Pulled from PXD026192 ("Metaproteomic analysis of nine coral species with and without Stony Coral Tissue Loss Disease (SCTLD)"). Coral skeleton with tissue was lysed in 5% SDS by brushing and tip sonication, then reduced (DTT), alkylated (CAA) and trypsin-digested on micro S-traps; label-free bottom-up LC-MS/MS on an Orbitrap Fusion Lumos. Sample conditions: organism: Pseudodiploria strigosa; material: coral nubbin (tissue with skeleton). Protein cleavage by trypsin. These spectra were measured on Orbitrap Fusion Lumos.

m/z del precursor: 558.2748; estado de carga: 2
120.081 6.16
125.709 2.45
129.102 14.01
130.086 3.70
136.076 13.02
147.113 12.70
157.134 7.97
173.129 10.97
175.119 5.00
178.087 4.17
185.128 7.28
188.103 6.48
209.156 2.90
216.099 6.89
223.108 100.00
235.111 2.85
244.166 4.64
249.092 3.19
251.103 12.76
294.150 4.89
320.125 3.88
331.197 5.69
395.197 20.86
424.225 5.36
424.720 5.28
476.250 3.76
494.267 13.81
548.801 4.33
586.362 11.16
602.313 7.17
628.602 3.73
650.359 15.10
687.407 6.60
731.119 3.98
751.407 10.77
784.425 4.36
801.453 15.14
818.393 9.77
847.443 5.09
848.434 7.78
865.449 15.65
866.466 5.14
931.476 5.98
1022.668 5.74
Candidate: SYNTGVVTM[+15.9949]K (confidence 99%)
Modified residues: oxidation on M9 | Molecular formula: C47H78N12O17S | Calculated monoisotopic mass: 1114.5329 Da | Precursor mass error: +2.0 ppm | Matched intensity: 72% | Backbone bonds with an ion: 7 of 9 | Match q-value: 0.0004 | Measured neutral mass: 1114.535 Da
Explained peaks:
y1 147.113
y2 294.150
y3 395.197
y4 494.267
y6 650.359
y7 751.407
y8 865.449
b2 251.103
y1-H2O 129.102
y1-NH3 130.086
y3-CH4SO 331.197
y6-CH4SO 586.362
y7-CH4SO 687.407
y8-CH4SO 801.453
y8-H2O 847.443
y8-H2O++ 424.225
y8-NH3++ 424.720
a2 223.108
internal-NT-CO 188.103
internal-NT 216.099
internal-TM[+15.9949] 249.092
Y immonium 136.076